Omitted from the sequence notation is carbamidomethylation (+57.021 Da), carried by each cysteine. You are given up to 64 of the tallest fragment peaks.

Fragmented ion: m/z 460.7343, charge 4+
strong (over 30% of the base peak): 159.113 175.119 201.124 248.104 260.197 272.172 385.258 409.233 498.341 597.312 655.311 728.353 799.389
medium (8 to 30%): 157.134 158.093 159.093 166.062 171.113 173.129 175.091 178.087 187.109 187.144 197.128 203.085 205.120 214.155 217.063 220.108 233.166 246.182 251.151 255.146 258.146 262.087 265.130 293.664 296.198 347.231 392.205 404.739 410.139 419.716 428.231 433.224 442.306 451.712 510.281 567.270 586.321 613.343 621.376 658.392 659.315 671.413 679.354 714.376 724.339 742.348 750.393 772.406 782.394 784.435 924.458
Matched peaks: 158.093 = y1-NH3, 175.119 = y1, 205.120 = y3^2, 220.108 = b4-H2O^2, 258.146 = int(SVA), 392.205 = y3-NH3, 409.233 = y3, 510.281 = y4, 597.312 = y5, 655.311 = b6, 724.339 = b7-H2O, 728.353 = y6, 742.348 = b7, 799.389 = y7, 924.458 = b9-H2O
Peptide call: GDQRPTSLSVAMSTPHR - 98%
Chemical formula: C75H126N26O26S; Calculated mass: 1838.9057 Da; Precursor mass error: +1.3 ppm; Matched intensity: 30%; Source protein: Vitellogenin domain-containing protein (101743290, A0A8R2M810); Position in protein: 2225-2241; Organism: Bombyx mori; Neutral mass: 1838.908 Da

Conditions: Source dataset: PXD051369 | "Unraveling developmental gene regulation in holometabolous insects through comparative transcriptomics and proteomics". The sample derives from Bombyx mori. Experimental condition: material: whole animal; time: pupa, day 3 post-pupation; stage: pupa. Proteolysis was carried out with trypsin. The measurements used Orbitrap Exploris 480 as the mass spectrometer and HCD for fragmentation.